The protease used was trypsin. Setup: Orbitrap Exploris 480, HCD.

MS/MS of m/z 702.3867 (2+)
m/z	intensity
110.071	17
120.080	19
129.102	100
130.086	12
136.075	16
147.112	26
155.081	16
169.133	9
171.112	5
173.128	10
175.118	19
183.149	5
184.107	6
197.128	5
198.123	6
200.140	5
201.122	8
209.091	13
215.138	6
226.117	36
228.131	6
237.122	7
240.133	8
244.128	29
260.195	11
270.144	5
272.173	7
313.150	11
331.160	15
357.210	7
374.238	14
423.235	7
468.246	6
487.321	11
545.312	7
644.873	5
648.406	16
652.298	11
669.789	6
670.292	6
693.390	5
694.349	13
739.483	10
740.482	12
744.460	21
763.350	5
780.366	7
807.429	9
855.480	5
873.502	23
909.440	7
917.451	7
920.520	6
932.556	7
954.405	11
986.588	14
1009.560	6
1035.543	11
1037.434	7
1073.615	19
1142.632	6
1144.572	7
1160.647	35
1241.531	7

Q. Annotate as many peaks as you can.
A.
m/z 129.10: y1-H2O+
m/z 130.09: y1-NH3+
m/z 147.11: y1+
m/z 173.13: SL-CO internal
m/z 200.14: LN-CO internal
m/z 201.12: SL internal
m/z 226.12: b2-H2O+
m/z 228.13: LN internal
m/z 244.13: b2+
m/z 260.20: y2+
m/z 313.15: b3-H2O+
m/z 331.16: b3+
m/z 357.21: y3-NH3+
m/z 374.24: y3+
m/z 487.32: y4+
m/z 644.87: y12++
m/z 744.46: y7+
m/z 873.50: y8+
m/z 917.45: b9+
m/z 986.59: y9+
m/z 1073.62: y10+
m/z 1142.63: y11-H2O+
m/z 1144.57: b11+
m/z 1160.65: y11+

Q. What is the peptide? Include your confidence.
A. DKSSLEGSLLNIK [confident, 99%]

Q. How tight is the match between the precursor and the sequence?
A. m/z (calc) = 702.3907; error = -5.6 ppm.

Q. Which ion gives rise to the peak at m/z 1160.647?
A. The ion y11+ gives the peak at m/z 1160.647; it corresponds to the last 11 residues (SSLEGSLLNIK), charge 1+.